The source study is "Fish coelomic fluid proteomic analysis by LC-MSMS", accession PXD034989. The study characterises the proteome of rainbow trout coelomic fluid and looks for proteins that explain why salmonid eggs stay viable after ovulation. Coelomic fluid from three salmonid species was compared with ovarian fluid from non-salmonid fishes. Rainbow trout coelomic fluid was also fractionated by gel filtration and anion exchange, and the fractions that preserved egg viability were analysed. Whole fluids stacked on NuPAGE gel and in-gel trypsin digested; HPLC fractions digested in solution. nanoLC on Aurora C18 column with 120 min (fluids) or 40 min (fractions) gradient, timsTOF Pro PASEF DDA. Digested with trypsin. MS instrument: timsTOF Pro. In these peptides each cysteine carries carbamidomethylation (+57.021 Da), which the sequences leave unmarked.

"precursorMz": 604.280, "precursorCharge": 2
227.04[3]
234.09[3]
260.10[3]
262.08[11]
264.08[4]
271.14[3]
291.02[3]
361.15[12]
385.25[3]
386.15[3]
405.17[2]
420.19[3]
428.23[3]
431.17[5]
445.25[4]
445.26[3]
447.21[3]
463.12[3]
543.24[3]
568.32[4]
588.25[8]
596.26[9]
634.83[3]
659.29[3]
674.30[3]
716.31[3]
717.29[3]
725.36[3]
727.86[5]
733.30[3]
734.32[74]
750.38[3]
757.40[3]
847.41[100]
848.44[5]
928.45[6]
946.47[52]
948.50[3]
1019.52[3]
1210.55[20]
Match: TCVLECGGGVR
Confidence: 90%
Molecular formula: C47H82N16O17S2
Calculated mass: 1206.5485 Da
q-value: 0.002
Stretches of unproven order: T1-C2, E5-C6, G7-R11
Peaks accounted for: 234.09 = a2 | 260.10 = internal CV | 262.08 = b2 | 271.14 = internal GGGV | 361.15 = b3 | 428.23 = y5-NH3 | 445.25 = y5 | 588.25 = y6-NH3 | 716.31 = y7-H2O | 717.29 = y7-NH3 | 734.32 = y7 | 847.41 = y8 | 928.45 = y9-H2O | 946.47 = y9